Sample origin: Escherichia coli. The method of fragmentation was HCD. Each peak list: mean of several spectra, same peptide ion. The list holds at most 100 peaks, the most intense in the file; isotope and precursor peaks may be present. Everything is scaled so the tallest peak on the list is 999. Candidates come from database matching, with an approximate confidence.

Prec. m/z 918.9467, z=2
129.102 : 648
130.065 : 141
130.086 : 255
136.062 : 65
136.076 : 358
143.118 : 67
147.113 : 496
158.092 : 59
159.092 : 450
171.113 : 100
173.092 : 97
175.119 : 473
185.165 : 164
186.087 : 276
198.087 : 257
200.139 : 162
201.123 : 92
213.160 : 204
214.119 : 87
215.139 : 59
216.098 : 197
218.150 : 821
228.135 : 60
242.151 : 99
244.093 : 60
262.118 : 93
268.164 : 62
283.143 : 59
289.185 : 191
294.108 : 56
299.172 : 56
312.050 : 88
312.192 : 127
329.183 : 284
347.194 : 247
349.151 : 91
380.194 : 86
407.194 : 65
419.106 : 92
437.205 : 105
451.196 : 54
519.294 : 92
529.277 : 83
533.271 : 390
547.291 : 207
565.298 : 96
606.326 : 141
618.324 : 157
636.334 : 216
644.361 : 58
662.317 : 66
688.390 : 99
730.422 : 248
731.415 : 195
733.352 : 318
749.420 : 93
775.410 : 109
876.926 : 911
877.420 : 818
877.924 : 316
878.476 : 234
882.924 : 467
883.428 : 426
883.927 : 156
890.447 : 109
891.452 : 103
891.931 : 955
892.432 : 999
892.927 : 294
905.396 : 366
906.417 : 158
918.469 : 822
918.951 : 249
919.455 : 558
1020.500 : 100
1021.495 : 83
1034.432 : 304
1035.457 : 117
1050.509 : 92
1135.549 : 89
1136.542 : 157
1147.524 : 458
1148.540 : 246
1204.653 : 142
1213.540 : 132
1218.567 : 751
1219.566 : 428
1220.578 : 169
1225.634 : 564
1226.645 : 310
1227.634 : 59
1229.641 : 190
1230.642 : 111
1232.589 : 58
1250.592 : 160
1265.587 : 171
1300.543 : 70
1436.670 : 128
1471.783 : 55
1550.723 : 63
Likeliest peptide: GSALK(+162.05)ALEGDAEWEAK
Est. probability: 0.99
Next best: none found
Modified residues: a hexose on K5
Calculated monoisotopic mass: 1835.8789 Da
Matched intensity: 34%
Bond coverage: 13 of 15
Fragment annotation: 129.102 [y(1)-H2O], 130.086 [y(1)-NH3], 147.113 [y(1)], 159.092 [imm(W)], 198.087 [b(3)-H2O], 200.139 [y(2)-H2O], 201.123 [y(2)-NH3], 216.098 [b(3)], 218.150 [y(2)], 244.093 [int GDA], 329.183 [b(4)], 347.194 [y(3)], 533.271 [y(4)], 662.317 [y(5)], 733.352 [y(6)], 890.447 [y(15)++], 905.396 [y(8)], 918.951 [prec++], 1034.432 [y(9)], 1147.524 [y(10)], 1148.540 [y(10) M+1], 1218.567 [y(11)], 1219.566 [y(11) M+1], 1220.578 [y(11) M+2]